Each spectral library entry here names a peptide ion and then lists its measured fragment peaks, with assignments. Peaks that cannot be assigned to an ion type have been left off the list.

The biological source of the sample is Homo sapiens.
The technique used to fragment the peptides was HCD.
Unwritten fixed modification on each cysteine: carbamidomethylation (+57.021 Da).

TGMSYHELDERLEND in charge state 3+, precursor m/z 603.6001
110.072	35	immonium H
131.082	52	a2
134.045	20	y1
159.077	73	b2
388.162	21	internal SYH
626.781	29	y10-NH3++
635.292	78	y10++
716.826	23	b12++
751.826	38	y12-NH3++
758.336	24	y6-NH3
760.340	53	y12++
817.351	31	y13-NH3++
825.859	76	y13++
845.372	23	y14-H2O++
845.859	50	y14-NH3++
854.372	100	y14++
890.383	49	y7
1003.475	62	y8
1115.487	22	y9-NH3
1132.518	63	y9
1269.571	29	y10
Probability correct: 0.98